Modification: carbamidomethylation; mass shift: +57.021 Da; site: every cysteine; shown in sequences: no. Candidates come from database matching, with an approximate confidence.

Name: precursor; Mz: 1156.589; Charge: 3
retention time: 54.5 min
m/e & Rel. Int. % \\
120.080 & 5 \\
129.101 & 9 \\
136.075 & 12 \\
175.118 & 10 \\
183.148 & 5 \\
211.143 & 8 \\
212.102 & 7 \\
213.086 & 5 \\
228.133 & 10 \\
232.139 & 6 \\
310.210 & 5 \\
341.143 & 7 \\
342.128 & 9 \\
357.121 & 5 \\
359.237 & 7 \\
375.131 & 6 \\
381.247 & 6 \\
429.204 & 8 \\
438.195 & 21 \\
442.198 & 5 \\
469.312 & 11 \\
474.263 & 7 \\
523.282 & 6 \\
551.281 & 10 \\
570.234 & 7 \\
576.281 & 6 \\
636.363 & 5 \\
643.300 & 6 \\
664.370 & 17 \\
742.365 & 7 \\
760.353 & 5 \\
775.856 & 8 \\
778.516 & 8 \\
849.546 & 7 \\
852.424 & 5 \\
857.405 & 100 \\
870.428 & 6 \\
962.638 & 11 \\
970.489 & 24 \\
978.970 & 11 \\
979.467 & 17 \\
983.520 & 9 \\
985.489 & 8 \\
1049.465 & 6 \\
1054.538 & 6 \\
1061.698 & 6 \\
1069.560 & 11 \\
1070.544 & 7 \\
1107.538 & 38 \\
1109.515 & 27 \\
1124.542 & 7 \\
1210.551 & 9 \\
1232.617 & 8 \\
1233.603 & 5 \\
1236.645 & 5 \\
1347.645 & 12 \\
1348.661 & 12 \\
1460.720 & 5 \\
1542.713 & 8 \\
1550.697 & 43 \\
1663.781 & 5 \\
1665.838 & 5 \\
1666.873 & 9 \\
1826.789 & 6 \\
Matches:
1. SAQLGDAVQLASLPPAGDILPNETPCYITGWGR - fairly high, 90%
Matched intensity: 36%; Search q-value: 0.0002; Precursor neutral mass: 3466.745 Da; Order taken from the database: S1-A7, S12-L13, P14-I19, P21-E23, P25-C26, Y27-I28, T29-W31
Peak labels: 136.075 (imm. Y); 175.118 (y1); 232.139 (y2); 341.143 (PNE internal); 438.195 (PPAGD internal); 551.281 (PPAGDI internal); 576.281 (y5); 643.300 (b7); 742.365 (b8); 775.856 (y13^2); 852.424 (y7); 870.428 (b9); 983.520 (b10); 1054.538 (b11); 1107.538 (y20^2); 1109.515 (y9); 1124.542 (b12-17); 1210.551 (y10); 1236.645 (b13-18); 1550.697 (y13); 1663.781 (y14)
Probably mixed in: KLNIPIVAIVDTNCNPDEIDYVIPGNDDAIR, charge 3, m/z 1156.26; its peaks: 359.237 (y3); 469.312 (b4); 474.263 (y4); 760.353 (y7); 778.516 (b7); 849.546 (b8); 857.405 (y8); 962.638 (b9); 970.489 (y9); 1061.698 (b10); 1069.560 (y10); 1232.617 (y11); 1347.645 (y12)

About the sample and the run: Protein digestion was performed with trypsin. These are HCD spectra acquired on Orbitrap Exploris 480.